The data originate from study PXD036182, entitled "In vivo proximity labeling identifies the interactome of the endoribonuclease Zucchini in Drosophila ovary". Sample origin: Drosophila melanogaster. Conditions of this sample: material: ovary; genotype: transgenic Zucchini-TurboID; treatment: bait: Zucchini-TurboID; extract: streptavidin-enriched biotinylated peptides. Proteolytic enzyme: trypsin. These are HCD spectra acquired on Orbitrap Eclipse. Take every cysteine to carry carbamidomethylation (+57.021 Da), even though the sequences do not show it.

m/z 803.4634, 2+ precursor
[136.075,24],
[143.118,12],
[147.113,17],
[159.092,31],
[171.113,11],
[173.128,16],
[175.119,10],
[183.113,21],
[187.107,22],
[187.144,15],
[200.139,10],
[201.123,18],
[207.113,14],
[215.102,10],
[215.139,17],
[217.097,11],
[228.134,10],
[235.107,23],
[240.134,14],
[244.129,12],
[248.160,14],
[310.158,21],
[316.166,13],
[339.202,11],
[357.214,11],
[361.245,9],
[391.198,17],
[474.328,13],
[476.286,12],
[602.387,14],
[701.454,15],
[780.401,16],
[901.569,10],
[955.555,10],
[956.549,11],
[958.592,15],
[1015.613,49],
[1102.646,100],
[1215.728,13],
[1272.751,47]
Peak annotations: internal GL-CO (143.118); y1 (147.113); internal GL (171.113); internal LS-CO (173.128); internal LS-H2O (183.113); internal SV (187.107); internal LT-CO (187.144); internal VQ-CO (200.139); internal LS (201.123); a2 (207.113); internal LT (215.139); b2-H2O (217.097); internal VQ (228.134); b2 (235.107); internal SVG (244.129); y2 (248.160); b3-H2O (316.166); internal SVGL (357.214); y3 (361.245); b4 (391.198); y4 (474.328); y5 (602.387); y6 (701.454); y8 (901.569); y9 (958.592); y10 (1015.613); y11 (1102.646); y12 (1215.728); y13 (1272.751)
Ranking:
1) FSVGLSGGSLVQLLTK (99%)
Mods: none | Calculated monoisotopic mass: 1604.9138 Da | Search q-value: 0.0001 | Protein match: Probable 6-phosphogluconolactonase (Pgls, Q9VZ64) | Location: 41-56 | Species: Drosophila melanogaster | Measured neutral mass: 1604.912 Da